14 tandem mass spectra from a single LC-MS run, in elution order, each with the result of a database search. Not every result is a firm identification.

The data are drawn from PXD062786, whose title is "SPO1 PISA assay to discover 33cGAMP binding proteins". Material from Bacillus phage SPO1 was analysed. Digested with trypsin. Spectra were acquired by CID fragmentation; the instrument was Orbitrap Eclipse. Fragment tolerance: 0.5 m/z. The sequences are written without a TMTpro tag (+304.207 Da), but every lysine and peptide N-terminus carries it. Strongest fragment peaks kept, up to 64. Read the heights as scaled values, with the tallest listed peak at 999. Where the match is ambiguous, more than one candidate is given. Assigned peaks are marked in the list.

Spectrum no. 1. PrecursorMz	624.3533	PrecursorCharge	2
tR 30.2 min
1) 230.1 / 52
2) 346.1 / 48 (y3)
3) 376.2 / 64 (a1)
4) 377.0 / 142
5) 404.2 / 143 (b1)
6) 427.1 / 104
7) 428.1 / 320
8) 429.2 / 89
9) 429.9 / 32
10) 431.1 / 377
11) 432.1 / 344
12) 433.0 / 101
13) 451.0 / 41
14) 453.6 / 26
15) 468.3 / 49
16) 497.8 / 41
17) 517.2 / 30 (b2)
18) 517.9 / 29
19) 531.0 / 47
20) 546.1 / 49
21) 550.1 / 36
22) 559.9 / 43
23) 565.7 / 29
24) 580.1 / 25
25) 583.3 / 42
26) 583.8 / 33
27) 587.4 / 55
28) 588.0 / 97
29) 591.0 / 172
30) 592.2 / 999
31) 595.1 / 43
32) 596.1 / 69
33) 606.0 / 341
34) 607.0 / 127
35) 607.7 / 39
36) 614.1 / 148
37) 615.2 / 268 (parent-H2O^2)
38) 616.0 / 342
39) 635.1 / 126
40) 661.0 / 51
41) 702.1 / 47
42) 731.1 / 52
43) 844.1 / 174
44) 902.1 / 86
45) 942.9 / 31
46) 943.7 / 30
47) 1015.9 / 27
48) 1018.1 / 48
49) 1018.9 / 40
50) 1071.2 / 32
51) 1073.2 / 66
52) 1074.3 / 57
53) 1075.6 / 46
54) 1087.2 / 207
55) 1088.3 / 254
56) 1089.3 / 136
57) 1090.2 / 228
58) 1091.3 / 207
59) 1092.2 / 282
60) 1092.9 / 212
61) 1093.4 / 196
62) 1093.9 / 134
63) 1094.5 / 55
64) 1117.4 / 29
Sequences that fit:
- VIANAEGNR (confidence 95%)
Theoretical neutral mass: 1246.6954 Da
Precursor mass error: -2.7 ppm
Bond coverage: 3 of 8

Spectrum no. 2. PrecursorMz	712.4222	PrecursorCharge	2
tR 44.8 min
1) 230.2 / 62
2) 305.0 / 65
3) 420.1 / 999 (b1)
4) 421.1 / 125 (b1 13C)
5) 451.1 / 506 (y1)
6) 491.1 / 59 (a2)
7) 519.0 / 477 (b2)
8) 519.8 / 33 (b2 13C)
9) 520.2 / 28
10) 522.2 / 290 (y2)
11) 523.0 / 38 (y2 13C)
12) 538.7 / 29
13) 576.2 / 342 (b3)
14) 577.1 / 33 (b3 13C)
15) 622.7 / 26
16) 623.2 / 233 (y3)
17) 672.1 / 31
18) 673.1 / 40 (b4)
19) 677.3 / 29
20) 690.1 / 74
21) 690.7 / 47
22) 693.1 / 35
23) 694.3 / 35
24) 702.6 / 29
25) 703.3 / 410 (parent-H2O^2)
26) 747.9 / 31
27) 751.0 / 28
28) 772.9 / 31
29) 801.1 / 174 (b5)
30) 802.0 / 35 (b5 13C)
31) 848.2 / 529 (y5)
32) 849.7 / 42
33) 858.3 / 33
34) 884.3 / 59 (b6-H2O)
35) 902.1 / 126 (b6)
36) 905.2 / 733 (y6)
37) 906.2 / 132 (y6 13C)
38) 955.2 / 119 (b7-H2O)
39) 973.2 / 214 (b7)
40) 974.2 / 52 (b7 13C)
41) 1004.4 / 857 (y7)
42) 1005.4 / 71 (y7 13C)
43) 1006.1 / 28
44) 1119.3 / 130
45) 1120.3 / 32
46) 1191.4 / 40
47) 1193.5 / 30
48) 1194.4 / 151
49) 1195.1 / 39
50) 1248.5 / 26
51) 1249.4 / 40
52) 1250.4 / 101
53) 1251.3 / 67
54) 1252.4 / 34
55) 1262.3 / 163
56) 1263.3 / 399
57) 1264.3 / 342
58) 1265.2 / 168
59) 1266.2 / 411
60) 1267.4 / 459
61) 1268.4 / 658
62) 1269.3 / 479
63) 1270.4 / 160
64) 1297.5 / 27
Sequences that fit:
- DVGPQTAK (confidence 99%)
Theoretical neutral mass: 1422.8328 Da
Precursor mass error: -2.1 ppm
Bond coverage: 7 of 7

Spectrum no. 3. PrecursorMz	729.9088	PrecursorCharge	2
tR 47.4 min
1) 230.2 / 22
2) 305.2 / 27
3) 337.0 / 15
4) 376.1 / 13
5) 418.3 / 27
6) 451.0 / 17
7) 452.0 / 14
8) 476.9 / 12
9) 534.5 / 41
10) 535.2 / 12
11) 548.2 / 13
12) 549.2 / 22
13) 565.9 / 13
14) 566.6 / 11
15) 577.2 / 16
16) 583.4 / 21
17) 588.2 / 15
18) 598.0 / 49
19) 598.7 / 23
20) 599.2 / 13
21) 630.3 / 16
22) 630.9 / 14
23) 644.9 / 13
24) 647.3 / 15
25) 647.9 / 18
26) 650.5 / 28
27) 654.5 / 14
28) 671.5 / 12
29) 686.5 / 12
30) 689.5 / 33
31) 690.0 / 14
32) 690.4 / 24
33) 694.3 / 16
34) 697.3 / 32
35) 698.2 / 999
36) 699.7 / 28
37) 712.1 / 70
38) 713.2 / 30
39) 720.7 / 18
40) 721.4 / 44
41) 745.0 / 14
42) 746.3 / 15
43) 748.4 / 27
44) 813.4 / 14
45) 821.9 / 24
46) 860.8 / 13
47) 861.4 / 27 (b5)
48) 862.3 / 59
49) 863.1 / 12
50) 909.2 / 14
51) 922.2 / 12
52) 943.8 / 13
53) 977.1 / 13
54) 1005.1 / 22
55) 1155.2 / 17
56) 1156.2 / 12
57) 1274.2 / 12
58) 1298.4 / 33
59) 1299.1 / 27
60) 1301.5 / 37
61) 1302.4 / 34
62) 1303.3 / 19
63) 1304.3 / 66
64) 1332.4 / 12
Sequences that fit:
- NEVVDM[Oxidation]K (confidence 90%)
Theoretical neutral mass: 1457.8045 Da
Precursor mass error: -1.0 ppm
Bond coverage: 1 of 6

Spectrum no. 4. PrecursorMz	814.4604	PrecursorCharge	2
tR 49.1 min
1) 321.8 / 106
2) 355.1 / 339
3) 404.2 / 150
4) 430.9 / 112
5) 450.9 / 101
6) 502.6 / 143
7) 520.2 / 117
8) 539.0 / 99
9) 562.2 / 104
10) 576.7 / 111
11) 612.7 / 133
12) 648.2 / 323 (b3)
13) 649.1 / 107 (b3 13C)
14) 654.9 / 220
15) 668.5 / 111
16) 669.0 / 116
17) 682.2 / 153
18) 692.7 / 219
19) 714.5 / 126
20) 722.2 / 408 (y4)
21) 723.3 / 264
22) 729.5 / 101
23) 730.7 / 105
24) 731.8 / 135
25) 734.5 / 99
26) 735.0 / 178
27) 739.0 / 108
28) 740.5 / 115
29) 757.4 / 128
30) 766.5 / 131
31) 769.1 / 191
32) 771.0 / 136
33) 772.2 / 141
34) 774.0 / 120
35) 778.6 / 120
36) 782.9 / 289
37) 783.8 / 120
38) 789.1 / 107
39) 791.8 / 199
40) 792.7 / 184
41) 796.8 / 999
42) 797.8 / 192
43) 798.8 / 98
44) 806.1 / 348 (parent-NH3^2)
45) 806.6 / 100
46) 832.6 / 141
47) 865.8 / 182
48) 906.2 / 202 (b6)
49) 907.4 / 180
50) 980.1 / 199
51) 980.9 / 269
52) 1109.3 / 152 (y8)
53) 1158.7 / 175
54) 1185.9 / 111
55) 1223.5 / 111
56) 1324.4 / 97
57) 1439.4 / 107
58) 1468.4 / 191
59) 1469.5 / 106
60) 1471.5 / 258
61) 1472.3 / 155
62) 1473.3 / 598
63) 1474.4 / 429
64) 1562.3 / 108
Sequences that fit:
- TLENGSPSSK (confidence 90%)
Theoretical neutral mass: 1626.9074 Da
Precursor mass error: -0.7 ppm
Bond coverage: 3 of 9

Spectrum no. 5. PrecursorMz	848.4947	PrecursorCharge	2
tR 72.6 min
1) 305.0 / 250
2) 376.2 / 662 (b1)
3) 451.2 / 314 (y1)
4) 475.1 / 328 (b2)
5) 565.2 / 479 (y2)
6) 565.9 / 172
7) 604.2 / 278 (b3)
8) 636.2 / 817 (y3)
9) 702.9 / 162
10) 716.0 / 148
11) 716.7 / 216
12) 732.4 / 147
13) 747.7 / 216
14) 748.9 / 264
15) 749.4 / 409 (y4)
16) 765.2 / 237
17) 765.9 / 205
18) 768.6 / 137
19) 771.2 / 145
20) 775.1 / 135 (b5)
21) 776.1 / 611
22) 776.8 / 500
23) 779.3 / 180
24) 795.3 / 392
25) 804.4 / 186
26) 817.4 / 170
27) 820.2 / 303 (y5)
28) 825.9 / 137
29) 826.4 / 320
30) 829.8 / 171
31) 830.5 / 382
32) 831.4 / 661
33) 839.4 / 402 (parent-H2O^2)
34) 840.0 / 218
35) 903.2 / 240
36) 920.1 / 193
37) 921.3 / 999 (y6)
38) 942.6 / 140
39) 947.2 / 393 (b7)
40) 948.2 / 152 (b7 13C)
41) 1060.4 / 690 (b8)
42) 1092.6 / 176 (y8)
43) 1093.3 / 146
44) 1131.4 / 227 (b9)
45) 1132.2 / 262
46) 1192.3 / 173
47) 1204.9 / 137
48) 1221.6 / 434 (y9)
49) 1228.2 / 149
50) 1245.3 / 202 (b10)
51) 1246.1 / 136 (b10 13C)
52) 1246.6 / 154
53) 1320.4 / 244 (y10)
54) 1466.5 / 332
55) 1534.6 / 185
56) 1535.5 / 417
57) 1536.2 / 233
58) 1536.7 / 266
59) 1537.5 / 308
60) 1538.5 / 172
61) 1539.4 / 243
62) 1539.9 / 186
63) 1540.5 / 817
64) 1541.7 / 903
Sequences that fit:
- AVEGNTALANK (confidence 99%)
Theoretical neutral mass: 1694.9812 Da
Precursor mass error: -3.8 ppm
Bond coverage: 9 of 10

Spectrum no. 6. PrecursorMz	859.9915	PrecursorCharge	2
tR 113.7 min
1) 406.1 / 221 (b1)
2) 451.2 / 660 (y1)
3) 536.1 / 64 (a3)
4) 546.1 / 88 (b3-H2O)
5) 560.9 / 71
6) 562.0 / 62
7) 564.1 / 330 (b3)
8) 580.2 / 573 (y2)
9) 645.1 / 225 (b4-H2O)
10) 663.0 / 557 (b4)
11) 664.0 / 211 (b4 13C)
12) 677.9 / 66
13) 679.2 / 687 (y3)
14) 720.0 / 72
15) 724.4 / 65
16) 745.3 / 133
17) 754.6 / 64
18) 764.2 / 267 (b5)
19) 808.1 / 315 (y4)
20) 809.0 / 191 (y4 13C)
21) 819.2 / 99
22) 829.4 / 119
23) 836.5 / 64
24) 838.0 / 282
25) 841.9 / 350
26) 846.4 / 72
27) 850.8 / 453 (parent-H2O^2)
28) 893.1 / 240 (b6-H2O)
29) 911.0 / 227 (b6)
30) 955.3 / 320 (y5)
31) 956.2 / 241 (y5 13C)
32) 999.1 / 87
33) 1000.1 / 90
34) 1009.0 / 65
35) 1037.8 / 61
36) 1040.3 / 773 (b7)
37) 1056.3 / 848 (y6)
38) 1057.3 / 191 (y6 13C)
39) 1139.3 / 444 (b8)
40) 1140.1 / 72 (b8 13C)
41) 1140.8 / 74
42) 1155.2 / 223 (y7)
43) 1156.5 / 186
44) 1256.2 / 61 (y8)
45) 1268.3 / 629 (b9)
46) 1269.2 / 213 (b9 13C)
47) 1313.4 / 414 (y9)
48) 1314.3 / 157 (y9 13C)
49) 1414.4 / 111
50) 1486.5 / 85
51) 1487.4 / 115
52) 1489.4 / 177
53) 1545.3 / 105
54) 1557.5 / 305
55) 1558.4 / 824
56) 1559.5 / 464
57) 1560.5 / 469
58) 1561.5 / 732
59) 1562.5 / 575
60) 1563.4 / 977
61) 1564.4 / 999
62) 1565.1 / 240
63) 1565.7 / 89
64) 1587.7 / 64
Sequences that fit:
- TGTVTFEVEK (confidence 99%)
Theoretical neutral mass: 1717.9747 Da
Precursor mass error: -3.7 ppm
Bond coverage: 9 of 9

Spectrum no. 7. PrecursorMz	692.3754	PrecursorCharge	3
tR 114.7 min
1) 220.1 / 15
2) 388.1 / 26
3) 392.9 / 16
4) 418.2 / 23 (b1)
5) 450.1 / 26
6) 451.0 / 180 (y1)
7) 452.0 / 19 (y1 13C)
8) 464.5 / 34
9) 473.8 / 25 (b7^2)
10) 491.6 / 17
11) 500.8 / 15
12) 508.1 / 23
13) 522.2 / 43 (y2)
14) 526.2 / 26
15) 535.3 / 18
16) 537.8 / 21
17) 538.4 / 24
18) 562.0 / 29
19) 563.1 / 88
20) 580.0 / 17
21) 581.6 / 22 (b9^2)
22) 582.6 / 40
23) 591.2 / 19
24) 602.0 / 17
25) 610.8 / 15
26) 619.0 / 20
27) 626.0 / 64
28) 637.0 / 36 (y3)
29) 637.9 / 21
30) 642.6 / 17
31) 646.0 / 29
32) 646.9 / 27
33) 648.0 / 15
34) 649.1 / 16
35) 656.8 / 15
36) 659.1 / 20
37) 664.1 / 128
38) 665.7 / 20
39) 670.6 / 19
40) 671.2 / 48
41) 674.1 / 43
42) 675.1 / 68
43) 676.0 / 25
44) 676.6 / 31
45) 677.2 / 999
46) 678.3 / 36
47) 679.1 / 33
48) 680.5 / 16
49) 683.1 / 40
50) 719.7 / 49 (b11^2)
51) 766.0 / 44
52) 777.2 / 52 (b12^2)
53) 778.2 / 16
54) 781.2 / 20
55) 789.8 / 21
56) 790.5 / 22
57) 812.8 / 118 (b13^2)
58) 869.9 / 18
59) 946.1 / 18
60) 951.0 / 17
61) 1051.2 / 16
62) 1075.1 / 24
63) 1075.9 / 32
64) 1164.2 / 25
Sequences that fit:
- IAITGSVESM[Oxidation]EDAK (confidence 90%)
Theoretical neutral mass: 2074.1113 Da
Precursor mass error: -3.3 ppm
Bond coverage: 6 of 13

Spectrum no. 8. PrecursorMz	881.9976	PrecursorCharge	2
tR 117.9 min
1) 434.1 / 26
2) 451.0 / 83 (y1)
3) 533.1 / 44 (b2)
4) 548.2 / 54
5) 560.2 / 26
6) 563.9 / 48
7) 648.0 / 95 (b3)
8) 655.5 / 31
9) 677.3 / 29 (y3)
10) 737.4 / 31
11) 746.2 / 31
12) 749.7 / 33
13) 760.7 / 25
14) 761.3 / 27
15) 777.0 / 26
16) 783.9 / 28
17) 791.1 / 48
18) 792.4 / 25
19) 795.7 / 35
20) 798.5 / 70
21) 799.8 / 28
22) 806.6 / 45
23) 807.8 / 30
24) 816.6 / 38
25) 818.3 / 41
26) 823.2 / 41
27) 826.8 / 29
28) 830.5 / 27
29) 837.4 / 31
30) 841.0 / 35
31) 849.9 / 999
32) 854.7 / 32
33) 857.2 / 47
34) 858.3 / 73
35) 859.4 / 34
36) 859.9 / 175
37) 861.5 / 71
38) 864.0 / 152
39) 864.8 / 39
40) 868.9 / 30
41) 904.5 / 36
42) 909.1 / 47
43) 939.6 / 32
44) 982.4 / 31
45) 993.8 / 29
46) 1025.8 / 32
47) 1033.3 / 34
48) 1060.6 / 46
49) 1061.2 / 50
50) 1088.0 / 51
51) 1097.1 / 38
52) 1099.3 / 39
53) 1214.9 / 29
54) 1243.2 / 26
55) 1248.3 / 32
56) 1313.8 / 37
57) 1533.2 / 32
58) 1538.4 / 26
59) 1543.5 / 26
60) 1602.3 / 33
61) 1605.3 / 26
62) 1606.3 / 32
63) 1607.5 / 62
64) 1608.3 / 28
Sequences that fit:
- EVDQYM[Oxidation]LIK (confidence 90%)
Theoretical neutral mass: 1761.9832 Da
Precursor mass error: -1.4 ppm
Bond coverage: 4 of 8

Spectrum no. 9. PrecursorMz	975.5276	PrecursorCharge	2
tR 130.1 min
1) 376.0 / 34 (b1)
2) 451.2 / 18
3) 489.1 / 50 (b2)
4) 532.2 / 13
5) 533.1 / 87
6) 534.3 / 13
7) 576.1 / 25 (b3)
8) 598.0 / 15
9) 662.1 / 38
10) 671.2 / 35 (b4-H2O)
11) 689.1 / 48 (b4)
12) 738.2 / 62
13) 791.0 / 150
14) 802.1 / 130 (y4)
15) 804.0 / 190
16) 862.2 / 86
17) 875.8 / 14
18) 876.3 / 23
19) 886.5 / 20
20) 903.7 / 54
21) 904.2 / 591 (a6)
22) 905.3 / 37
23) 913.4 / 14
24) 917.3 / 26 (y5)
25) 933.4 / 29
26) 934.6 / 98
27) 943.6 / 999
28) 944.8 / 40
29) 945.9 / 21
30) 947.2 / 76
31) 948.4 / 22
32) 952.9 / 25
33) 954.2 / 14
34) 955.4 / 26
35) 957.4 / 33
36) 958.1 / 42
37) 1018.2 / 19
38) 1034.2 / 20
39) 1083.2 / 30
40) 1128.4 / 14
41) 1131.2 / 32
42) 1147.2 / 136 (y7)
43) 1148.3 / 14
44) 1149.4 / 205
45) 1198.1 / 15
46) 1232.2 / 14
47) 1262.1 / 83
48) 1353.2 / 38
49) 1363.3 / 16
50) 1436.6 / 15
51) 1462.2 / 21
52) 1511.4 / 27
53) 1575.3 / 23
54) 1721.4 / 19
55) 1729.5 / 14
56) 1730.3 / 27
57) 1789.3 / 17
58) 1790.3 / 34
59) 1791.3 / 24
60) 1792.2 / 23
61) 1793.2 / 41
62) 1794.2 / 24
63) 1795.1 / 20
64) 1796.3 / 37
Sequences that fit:
- ALSLNETDGFM[Oxidation]K (confidence 90%)
Theoretical neutral mass: 1949.0425 Da
Precursor mass error: -1.0 ppm
Bond coverage: 7 of 11

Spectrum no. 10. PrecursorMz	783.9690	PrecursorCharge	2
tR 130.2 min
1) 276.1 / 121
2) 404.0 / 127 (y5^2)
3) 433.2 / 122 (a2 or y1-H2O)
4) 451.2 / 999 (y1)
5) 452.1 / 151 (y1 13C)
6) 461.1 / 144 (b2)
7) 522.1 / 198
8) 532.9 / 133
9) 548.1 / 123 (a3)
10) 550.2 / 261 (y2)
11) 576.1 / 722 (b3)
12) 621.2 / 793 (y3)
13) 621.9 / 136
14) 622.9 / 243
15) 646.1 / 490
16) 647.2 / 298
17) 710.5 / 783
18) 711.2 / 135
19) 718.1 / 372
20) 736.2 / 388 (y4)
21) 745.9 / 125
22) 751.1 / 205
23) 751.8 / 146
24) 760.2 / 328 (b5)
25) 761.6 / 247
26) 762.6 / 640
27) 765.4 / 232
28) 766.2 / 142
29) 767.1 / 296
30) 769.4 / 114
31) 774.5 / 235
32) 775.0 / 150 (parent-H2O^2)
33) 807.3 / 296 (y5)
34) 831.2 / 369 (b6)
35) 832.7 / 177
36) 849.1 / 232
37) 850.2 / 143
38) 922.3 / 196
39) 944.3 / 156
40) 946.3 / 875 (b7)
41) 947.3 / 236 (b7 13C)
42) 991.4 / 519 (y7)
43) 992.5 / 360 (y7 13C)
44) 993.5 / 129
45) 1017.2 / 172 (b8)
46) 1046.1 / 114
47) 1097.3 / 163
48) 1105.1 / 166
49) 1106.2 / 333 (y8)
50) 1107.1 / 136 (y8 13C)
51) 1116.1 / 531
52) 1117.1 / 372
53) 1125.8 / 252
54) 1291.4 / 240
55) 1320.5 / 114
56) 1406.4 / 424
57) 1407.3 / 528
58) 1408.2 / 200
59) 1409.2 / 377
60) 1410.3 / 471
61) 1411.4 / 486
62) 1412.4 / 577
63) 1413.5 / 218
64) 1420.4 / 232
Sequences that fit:
- GVDALADAVK (confidence 99%)
Theoretical neutral mass: 1565.9274 Da
Precursor mass error: -2.5 ppm
Bond coverage: 7 of 9

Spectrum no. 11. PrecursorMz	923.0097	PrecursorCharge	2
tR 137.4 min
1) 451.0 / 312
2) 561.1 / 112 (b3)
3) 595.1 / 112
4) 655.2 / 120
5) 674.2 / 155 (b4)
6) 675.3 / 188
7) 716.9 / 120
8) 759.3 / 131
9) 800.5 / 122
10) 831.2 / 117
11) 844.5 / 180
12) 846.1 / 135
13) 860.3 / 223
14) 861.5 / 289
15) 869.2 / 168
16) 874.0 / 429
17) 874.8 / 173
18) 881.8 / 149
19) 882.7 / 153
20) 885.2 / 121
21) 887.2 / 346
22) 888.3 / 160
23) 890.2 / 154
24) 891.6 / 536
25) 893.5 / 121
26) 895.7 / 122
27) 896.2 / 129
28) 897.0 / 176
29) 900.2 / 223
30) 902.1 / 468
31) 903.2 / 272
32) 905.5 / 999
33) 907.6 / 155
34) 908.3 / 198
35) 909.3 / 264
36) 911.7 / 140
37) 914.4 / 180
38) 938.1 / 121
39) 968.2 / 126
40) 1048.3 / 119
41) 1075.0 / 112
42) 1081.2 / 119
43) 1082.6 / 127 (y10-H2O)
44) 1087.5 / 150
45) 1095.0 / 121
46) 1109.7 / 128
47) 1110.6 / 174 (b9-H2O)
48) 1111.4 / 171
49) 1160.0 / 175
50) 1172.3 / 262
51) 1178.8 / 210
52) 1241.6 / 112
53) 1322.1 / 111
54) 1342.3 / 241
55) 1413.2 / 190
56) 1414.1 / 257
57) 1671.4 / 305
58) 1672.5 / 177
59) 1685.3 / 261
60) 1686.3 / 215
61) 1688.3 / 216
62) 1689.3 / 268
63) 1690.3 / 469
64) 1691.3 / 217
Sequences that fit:
- QAGIAANVVAEINDR (confidence 65%)

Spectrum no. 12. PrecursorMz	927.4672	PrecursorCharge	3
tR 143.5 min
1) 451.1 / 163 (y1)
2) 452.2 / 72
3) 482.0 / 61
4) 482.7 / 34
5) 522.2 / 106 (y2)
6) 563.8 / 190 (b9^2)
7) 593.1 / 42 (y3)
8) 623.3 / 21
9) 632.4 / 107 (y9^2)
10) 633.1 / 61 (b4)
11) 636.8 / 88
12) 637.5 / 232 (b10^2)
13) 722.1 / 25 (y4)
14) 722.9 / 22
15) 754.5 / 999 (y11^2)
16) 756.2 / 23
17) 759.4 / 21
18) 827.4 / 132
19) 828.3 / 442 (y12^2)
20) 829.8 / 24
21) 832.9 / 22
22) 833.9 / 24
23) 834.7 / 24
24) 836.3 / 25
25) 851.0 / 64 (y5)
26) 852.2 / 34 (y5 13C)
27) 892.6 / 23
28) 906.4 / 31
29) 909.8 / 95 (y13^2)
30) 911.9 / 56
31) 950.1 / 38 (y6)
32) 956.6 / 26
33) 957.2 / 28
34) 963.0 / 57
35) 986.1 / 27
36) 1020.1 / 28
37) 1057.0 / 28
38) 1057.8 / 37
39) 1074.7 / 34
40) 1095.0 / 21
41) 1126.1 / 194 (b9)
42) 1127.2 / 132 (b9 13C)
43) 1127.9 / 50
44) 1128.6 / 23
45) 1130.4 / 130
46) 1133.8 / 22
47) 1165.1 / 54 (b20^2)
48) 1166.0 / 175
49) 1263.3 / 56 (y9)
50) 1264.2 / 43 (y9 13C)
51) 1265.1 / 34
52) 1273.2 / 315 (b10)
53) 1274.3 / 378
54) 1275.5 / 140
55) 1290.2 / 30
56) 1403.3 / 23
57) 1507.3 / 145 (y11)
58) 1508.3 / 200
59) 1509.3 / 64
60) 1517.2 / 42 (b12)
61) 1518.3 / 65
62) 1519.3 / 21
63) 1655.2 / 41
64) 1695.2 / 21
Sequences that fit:
- GSALGSDAYFPM[Oxidation]PDTVEEAAK (confidence 99%)
Theoretical neutral mass: 2779.3872 Da
Precursor mass error: -2.7 ppm
Bond coverage: 11 of 20

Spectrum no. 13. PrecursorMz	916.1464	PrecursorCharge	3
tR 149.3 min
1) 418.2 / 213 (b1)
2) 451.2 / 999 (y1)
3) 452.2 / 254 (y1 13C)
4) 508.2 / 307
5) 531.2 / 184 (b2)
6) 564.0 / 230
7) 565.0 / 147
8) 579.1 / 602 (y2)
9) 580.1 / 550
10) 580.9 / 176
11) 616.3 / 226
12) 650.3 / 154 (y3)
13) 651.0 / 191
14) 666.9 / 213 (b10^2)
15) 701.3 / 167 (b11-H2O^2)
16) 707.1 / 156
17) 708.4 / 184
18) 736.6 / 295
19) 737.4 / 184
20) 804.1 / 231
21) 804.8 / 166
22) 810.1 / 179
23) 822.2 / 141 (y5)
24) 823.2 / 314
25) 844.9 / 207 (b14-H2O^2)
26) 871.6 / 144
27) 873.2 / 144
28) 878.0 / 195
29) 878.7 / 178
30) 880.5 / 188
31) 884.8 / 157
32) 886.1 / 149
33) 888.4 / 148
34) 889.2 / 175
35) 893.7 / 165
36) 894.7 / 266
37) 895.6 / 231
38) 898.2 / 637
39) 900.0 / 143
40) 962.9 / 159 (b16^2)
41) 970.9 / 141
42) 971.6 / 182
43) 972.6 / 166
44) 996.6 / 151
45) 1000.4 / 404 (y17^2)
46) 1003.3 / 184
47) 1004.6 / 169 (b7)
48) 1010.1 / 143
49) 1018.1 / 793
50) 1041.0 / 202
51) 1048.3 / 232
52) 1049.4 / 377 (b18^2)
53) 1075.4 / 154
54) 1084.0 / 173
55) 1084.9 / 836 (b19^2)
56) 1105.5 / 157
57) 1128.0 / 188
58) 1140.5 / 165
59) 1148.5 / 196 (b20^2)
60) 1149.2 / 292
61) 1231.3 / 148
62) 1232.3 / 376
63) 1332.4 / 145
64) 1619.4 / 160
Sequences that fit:
- ILSESGLNITSAESM[Oxidation]ADGAQK (confidence 99%)
Theoretical neutral mass: 2745.4352 Da
Precursor mass error: -6.5 ppm
Bond coverage: 9 of 20

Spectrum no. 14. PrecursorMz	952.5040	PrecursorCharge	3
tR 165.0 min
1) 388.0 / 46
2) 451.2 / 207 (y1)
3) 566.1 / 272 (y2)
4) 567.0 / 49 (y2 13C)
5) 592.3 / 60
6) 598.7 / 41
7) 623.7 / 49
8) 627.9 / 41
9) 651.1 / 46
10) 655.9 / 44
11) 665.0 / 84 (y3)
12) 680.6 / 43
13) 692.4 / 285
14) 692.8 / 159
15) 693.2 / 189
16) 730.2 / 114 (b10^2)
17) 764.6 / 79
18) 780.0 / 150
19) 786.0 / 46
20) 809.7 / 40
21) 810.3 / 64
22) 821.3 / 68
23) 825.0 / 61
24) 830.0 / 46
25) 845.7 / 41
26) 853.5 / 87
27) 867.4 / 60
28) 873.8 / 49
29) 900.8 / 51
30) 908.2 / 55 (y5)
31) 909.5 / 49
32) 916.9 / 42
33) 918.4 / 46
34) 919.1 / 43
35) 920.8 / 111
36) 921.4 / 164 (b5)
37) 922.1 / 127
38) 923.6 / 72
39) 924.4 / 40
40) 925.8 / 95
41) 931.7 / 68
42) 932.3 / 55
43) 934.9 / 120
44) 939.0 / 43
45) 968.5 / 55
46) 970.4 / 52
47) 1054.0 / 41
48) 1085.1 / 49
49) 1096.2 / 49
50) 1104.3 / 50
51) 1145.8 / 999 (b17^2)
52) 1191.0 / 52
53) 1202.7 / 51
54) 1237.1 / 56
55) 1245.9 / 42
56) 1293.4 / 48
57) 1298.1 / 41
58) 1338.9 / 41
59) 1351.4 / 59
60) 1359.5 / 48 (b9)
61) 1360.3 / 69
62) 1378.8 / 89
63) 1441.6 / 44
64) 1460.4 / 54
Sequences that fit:
- VM[Oxidation]ELQPDLIVVM[Oxidation]NEENVDK (confidence 90%)
Theoretical neutral mass: 2854.4953 Da
Precursor mass error: -1.8 ppm
Bond coverage: 7 of 18